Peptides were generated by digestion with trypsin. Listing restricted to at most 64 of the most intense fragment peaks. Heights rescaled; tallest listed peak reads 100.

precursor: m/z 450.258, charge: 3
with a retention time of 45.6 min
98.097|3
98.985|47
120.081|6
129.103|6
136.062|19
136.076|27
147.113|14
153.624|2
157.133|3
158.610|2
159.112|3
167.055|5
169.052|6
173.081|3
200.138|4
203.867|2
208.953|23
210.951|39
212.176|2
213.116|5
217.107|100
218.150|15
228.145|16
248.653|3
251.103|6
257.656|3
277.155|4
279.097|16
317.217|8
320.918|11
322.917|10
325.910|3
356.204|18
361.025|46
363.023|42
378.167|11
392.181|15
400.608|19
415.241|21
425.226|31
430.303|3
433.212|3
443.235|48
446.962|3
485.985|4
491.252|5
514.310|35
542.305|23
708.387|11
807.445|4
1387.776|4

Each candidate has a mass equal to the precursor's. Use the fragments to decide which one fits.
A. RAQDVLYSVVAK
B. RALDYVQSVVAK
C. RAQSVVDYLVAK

C, sequence RAQSVVDYLVAK. Per candidate, the matched b and y ions number 6 for A, 5 for B and 10 for C.

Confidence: 99%
Interpreted peaks:
147.113 → y1
218.150 → y2
317.217 → y3
159.112 → y3(2+)
430.303 → y4
708.387 → y6
228.145 → b2
356.204 → b3
443.235 → b4
542.305 → b5
129.103 → y1-H2O
200.138 → y2-H2O
425.226 → b4-H2O
213.116 → b4-H2O(2+)
415.241 → a4
514.310 → a5
378.167 → internal VDY
392.181 → internal DYL
491.252 → internal VDYL
136.076 → imm. Y